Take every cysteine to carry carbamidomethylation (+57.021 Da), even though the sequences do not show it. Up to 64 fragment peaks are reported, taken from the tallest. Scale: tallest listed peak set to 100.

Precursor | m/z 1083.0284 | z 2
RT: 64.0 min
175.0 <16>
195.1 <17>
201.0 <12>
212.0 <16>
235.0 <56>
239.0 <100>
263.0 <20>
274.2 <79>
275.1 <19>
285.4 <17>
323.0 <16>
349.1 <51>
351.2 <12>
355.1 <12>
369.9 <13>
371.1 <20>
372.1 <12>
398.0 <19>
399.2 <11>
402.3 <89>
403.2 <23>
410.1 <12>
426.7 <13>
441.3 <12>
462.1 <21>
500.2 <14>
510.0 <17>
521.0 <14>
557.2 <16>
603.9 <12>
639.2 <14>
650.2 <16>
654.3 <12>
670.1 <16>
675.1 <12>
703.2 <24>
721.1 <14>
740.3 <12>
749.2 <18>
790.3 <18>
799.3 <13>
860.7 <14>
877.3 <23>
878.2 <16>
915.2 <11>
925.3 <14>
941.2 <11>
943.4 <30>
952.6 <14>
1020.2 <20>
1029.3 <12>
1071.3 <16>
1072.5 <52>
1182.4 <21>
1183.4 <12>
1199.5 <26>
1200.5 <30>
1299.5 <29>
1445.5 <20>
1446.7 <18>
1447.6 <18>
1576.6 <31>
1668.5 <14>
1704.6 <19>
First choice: M[+15.9949]SNIEEFVQGHSSSVDVRK 0.99
Modified residues: oxidation on M1 | Elemental formula: C90H145N27O33S | Calculated monoisotopic mass: 2164.0219 Da | Share of listed intensity explained: 31% | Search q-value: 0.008 | Protein match: Uncharacterized protein ORF94 (ORF94, F1D1B6) | Observed mass: 2164.042 Da
Annotation: y3+ at 402.3 | y7+ at 790.3 | y8+ at 877.3 | y10+ at 1071.3 | y11+ at 1199.5 | b2+ at 235.0 | b3+ at 349.1 | b4+ at 462.1 | y4-NH3+ at 500.2 | y11-NH3+ at 1182.4 | b6-NH3+ or y6+ at 703.2 | b13-NH3+ or y13+ at 1445.5 | y3+ M+1 at 403.2 | y8+ M+1 at 878.2 | y11-NH3+ M+1 at 1183.4

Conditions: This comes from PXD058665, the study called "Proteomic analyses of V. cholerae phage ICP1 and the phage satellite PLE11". The study covers Vibrio cholerae O1 biovar El Tor str. N16961 and Vibrio phage ICP1_2006_E. The sample: strain: ICP1_2006_Dha_E deltaCRISPR deltacas2-3; material: purified ICP1 virions; genotype: PLE-negative host; treatment: infection with ICP1_2006_Dha_E deltaCRISPR deltacas2-3 at MOI 2.5. The enzyme used for digestion was trypsin. These are HCD spectra acquired on Orbitrap Fusion Lumos. Fragment masses are of low resolution, good to about 0.5 m/z.